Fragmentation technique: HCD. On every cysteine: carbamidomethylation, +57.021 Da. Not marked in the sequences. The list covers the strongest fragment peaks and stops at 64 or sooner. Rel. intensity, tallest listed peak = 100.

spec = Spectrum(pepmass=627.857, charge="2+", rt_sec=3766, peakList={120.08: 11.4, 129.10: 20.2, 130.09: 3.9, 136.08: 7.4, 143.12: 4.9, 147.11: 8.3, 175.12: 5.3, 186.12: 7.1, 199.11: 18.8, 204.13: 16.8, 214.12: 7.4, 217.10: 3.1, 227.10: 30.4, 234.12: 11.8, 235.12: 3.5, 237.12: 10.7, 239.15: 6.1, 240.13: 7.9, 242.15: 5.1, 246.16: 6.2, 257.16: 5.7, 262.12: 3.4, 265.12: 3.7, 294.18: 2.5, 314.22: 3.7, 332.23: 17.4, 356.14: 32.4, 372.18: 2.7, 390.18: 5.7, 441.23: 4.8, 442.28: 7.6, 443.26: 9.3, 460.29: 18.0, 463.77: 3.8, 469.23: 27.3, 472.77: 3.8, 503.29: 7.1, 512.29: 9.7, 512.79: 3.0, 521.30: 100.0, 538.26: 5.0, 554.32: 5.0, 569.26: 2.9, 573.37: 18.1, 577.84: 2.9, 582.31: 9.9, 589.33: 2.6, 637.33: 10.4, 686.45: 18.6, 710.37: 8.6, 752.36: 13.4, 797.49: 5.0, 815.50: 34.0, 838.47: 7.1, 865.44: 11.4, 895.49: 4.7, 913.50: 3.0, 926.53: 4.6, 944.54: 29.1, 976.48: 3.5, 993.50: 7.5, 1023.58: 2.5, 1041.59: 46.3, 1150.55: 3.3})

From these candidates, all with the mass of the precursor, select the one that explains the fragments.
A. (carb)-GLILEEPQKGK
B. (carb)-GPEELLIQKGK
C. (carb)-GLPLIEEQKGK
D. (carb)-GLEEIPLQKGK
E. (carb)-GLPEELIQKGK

E
The b and y ion matches total 8 for A, 8 for B, 11 for C, 9 for D and 14 for E.

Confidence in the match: 99%
Peak annotations: 521.30: y(9) 2+, 1041.59: y(9), 815.50: y(7), 356.14: int(PEE), 227.10: int(PE), 944.54: y(8), 469.23: int(LPEE), 129.10: y(1)-H2O, 199.11: int(PE-CO), 686.45: y(6), 573.37: y(5), 460.29: y(4), 332.23: y(3), 204.13: y(2), 582.31: int(PEELI), 512.29: y(9)-H2O 2+, 443.26: y(4)-NH3, 710.37: int(PEELIQ), 147.11: y(1), 442.28: y(4)-H2O, 214.12: b(2), 186.12: a(2), 257.16: int(QK), 242.15: int(IQ), 797.49: y(7)-H2O, 926.53: y(8)-H2O, 130.09: y(1)-NH3, 463.77: y(8)-H2O 2+, 472.77: y(8) 2+, 314.22: y(3)-H2O, 512.79: y(9)-NH3 2+, 569.26: b(5), 577.84: y(10) 2+, 372.18: int(EEL), 1023.58: y(9)-H2O